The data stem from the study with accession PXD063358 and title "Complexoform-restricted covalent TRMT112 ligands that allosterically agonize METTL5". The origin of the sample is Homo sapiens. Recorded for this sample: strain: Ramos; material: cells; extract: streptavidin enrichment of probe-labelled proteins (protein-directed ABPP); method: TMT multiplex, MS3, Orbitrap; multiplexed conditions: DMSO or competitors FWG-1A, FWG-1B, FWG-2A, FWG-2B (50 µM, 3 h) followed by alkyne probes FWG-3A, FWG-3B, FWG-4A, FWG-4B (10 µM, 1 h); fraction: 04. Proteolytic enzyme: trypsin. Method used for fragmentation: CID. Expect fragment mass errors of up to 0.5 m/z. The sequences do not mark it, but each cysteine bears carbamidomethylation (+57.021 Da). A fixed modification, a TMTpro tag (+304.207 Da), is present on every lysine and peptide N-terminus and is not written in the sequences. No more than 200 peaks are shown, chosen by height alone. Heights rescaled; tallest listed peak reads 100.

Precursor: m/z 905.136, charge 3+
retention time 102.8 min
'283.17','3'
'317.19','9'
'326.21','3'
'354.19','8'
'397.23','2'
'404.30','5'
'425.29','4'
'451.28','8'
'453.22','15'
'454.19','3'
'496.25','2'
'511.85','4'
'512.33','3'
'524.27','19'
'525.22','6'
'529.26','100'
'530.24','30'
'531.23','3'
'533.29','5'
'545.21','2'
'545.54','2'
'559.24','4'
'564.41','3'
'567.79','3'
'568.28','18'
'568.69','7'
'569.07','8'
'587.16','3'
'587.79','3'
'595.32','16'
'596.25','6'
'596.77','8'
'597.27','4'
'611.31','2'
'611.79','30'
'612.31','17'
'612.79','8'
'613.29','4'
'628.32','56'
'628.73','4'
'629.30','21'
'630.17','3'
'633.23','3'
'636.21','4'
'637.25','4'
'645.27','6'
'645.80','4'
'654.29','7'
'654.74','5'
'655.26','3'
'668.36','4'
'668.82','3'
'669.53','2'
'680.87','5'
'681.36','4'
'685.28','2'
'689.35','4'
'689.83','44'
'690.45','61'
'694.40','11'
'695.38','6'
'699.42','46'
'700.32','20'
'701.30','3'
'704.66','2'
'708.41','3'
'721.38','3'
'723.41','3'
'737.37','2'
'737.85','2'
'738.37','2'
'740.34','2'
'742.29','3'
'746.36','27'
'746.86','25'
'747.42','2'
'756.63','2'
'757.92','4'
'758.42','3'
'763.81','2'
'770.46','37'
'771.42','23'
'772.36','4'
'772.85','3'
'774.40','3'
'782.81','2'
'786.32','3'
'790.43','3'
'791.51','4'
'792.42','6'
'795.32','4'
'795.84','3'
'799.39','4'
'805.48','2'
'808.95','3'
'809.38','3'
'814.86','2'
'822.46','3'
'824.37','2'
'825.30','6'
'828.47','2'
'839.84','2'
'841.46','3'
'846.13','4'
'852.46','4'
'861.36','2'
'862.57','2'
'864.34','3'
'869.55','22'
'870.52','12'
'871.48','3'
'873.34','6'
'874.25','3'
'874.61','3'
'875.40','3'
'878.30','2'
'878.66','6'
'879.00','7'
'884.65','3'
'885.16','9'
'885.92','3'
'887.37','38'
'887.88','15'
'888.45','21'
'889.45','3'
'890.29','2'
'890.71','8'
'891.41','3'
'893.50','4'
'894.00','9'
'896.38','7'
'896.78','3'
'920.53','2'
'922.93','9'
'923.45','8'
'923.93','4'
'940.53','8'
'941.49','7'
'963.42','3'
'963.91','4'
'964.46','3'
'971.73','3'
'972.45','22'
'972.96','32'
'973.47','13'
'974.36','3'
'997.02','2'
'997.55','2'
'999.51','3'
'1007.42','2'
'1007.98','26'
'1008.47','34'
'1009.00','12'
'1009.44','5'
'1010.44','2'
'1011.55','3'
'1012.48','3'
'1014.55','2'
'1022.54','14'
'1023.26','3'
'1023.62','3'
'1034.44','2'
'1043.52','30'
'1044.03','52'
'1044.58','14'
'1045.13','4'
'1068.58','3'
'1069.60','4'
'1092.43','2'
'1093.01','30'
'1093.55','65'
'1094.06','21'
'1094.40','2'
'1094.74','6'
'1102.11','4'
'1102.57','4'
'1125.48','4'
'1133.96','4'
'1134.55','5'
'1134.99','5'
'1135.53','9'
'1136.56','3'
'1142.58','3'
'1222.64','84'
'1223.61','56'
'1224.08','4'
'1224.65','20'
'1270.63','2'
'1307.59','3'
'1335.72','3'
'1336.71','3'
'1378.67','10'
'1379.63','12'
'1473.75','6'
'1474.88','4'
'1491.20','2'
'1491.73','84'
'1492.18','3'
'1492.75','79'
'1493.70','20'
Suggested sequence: VESTADDLGDALPGGAAVAAVPDAAR
How sure: secure, 99%
Calculated monoisotopic mass: 2712.3891 Da; Backbone bonds with an ion: 18 of 25; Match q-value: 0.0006; Source protein: Ribosomal oxygenase 1 (RIOX1, Q9H6W3); Position in protein: 68-93; Organism: Homo sapiens; Precursor neutral mass: 2712.386 Da
Ions assigned:
317.19  y3
529.26  y5
628.32  y6
699.42  y7
770.46  y8
869.55  y9
940.53  y10
1011.55  y11
1068.58  y12
1222.64  y14
611.79  y14++
1335.72  y15
404.30  b1
533.29  b2
721.38  b4
792.42  b5
1022.54  b7
1135.53  b8
1307.59  b10
1378.67  b11
689.83  b11++
1491.73  b12
746.36  b12++
887.37  b16++
922.93  b17++
972.96  b18++
1008.47  b19++
1044.03  b20++
1093.55  b21++
530.24  y5 iso1
700.32  y7 iso1
771.42  y8 iso1
870.52  y9 iso1
1136.56  b8 iso1
1223.61  y14 iso1
1336.71  y15 iso1